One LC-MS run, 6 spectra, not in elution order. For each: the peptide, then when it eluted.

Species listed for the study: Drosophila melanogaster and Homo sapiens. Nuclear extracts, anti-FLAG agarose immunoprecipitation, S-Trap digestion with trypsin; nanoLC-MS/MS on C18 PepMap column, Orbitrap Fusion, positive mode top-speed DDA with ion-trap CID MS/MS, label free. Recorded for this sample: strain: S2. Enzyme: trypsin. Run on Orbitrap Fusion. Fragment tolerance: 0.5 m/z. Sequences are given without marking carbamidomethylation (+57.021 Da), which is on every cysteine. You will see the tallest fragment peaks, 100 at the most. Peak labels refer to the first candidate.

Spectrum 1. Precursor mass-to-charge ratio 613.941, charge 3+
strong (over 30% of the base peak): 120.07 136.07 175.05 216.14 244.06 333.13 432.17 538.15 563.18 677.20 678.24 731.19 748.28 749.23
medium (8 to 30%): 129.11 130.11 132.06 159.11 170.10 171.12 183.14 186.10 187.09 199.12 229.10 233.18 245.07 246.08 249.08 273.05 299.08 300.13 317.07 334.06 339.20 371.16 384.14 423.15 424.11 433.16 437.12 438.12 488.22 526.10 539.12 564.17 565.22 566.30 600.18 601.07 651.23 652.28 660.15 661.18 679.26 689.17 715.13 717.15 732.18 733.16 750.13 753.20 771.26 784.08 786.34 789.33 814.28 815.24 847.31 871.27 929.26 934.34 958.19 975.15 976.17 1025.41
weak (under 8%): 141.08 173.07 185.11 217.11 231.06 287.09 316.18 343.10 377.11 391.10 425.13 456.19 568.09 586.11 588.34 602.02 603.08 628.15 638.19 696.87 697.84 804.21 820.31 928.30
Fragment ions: y_1 +R = 175.05, y_2 +A = 246.08, y_3 +S = 333.13, y_4 +V = 432.17, y_5 +M = 563.18, y_7 +AN = 748.28, y_8 +V = 847.31, y_9 +S = 934.34, b_2 +GW = 244.06, b_3 +F = 391.10, y_2-NH3 = 229.10, y_3-NH3 = 316.18, b_5-NH3 = 603.08, b_7-NH3 = 717.15, a_2 = 216.14, y_6++ or b_6++ = 339.20, b_10-H2O++ or b_4-H2O = 488.22, b_6-NH3 or y_6-NH3 = 660.15, b_6 or y_6 = 677.20, imm(F) = 120.07, imm(W) = 159.11, y_4 iso1 = 433.16, y_5 iso1 = 564.17, y_7 iso1 = 749.23
Likeliest peptide: GWFDNGGGDSVANMVSAR
Est. probability: 99%
Elution time: 27.9 minutes

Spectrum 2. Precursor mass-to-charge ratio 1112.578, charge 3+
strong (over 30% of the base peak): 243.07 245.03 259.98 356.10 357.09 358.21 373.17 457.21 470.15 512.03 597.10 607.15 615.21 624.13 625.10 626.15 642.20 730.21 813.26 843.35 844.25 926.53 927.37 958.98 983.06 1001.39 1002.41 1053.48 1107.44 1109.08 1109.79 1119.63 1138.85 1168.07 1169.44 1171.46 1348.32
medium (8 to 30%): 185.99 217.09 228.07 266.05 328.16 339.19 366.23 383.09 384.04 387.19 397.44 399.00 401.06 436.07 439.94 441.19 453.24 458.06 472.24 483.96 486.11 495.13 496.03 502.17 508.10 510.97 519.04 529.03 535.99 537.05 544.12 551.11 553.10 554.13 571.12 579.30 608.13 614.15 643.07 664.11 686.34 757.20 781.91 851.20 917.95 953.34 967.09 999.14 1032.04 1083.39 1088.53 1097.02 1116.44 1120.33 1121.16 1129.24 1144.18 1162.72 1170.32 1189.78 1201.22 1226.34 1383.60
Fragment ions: y_2 +LK = 259.98, y_3 +I = 373.17, y_4 +E = 502.17, y_5 +L = 615.21, y_6 +A = 686.34, y_7++ +S = 387.19, y_9 +PM = 1001.39, y_10 +D = 1116.44, y_16++ = 926.53, y_17++ +L = 983.06, y_19++ +CL = 1119.63, y_20++ +V = 1169.44, y_24++ = 1383.60, b_3 +LGG = 228.07, b_4 +Q = 356.10, b_5 +N = 470.15, b_6 +T = 571.12, b_7 +A = 642.20, b_21++ = 1168.07, b_6-H2O = 553.10, b_7 iso1 = 643.07
Likeliest peptide: LGGQNTAPFLVCLLPMHEQIDPMSALEILK
Est. probability: 99%
Elution time: 40.1 minutes

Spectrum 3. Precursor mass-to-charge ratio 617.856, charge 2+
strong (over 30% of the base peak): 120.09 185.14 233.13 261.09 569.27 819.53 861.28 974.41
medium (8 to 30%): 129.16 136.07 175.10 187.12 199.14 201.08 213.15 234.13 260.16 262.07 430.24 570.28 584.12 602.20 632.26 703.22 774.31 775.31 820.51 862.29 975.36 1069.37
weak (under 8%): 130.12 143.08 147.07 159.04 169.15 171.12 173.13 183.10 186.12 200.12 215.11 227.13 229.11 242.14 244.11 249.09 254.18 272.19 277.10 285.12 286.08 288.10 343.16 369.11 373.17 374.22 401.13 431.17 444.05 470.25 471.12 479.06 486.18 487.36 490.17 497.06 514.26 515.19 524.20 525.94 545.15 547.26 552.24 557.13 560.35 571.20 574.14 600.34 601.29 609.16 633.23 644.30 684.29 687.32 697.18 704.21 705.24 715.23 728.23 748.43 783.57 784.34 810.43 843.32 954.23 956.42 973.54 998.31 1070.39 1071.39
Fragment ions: y_1 +K = 147.07, y_2 +L = 260.16, y_3 +L = 373.17, y_4 +G = 430.24, y_5 +D = 545.15, y_6 +S = 632.26, y_7 +A = 703.22, y_8 +A = 774.31, y_9 +S = 861.28, y_10 +I = 974.41, b_2 +FI = 261.09, y_9-H2O = 843.32, y_10-H2O = 956.42, b_5-H2O = 514.26, a_2 = 233.13, y_6 iso1 = 633.23, y_7 iso1 = 704.21, y_8 iso1 = 775.31
Likeliest peptide: FIISAASDGLLK
Est. probability: 99%
Elution time: 26.5 minutes

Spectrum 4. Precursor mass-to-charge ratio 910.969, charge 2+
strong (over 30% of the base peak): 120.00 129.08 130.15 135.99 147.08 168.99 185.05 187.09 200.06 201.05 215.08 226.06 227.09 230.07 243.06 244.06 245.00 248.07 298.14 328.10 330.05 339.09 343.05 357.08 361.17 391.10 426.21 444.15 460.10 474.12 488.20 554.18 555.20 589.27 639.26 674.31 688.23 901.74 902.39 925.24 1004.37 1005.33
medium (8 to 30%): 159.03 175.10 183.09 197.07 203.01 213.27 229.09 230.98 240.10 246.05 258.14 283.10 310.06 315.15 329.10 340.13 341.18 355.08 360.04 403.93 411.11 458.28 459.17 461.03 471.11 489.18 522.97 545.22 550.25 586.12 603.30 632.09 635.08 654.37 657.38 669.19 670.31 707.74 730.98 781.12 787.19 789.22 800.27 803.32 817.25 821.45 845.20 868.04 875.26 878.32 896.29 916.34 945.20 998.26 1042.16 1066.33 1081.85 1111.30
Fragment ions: y_1 +K = 147.08, y_2 +T = 248.07, y_3 +L = 361.17, y_4 +L = 474.12, y_5 +D = 589.27, y_6 +V = 688.23, y_7 +D = 803.32, y_8++ +N = 459.17, y_9 +S = 1004.37, b_2 +DK = 244.06, b_3 +L = 357.08, b_4 +M = 488.20, b_5 +D = 603.30, b_7 +TL = 817.25, b_2-H2O = 226.06, b_3-H2O = 339.09, b_4-NH3 = 471.11, b_5-NH3 = 586.12, b_7-NH3 = 800.27, prec-H2O++ = 901.74, y_9 iso1 = 1005.33
Likeliest peptide: DKLMDTLSNDVDLLTK
Est. probability: 99%
Elution time: 31.2 minutes

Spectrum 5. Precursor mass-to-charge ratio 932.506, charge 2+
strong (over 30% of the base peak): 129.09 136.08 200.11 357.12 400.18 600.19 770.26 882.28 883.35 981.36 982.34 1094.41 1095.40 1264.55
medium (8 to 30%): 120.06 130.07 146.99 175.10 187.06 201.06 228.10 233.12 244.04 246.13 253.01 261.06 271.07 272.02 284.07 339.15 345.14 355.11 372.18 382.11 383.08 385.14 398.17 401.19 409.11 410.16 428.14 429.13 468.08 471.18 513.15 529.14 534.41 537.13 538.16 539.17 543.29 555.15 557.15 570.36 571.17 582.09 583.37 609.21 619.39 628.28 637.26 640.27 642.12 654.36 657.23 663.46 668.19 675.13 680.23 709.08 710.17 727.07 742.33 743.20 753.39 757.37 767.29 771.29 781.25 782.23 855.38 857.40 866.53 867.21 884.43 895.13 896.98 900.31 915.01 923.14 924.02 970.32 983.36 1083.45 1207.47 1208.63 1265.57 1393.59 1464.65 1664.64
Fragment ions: y_1 +K = 146.99, y_2 +V = 246.13, y_3 +Y = 409.11, y_4 +E = 538.16, y_5 +A = 609.21, y_6 +A = 680.23, y_7 +T = 781.25, y_8 +T = 882.28, y_9 +V = 981.36, y_10 +L = 1094.41, y_11 +I = 1207.47, y_12 +G = 1264.55, y_13 +E = 1393.59, y_14 +A = 1464.65, y_16 +AE = 1664.64, y_17++ +K = 896.98, b_2 +AK = 200.11, b_3 +A = 271.07, b_4 +E = 400.18, b_5 +A = 471.18, b_6 +E = 600.19, b_7 +G = 657.23, b_8 +I = 770.26, b_11 +LVT = 1083.45, y_1-H2O = 129.09, y_2-H2O = 228.10, b_3-H2O = 253.01, b_4-H2O = 382.11, b_6-H2O = 582.09, b_7-NH3 = 640.27, a_4 = 372.18, a_8 = 742.33, a_9 = 855.38, imm(Y) = 136.08, b_4 iso1 = 401.19, b_8 iso1 = 771.29, y_7 iso1 = 782.23, y_10 iso1 = 1095.40, y_11 iso1 = 1208.63, y_12 iso1 = 1265.57
Likeliest peptide: AKAEAEGILVTTAAEYVK
Est. probability: 99%
Elution time: 23.9 minutes

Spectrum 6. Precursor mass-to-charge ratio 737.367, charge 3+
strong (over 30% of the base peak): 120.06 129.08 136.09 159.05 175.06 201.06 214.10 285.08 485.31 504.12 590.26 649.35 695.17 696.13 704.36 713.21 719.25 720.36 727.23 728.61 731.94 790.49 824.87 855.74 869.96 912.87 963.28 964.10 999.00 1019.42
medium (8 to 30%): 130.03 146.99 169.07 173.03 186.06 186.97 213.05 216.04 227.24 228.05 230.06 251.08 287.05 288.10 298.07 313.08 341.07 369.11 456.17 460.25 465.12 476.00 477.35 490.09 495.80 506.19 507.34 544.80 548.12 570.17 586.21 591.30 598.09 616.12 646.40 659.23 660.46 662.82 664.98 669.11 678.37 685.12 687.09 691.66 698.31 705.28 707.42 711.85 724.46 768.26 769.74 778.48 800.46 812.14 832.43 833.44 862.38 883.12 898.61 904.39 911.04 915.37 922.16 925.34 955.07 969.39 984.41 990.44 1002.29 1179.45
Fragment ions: y_1 +R = 175.06, y_3 +GH = 369.11, y_4 +H = 506.19, y_7 +AAA = 719.25, y_8 +L = 832.43, y_9 +H = 969.39, y_9++ = 485.31, y_11 +PL = 1179.45, y_11++ = 590.26, y_13++ +DI = 704.36, y_15++ +GD = 790.49, y_16++ +M = 855.74, y_17++ +N = 912.87, y_18++ +T = 963.28, y_19++ +A = 999.00, b_2 +VN = 214.10, b_3 +A = 285.08, b_10-H2O++ = 507.34, a_2 = 186.06
Likeliest peptide: VNATNMGDDIPLHLAAAHGHR
Est. probability: 99%
Elution time: 17.6 minutes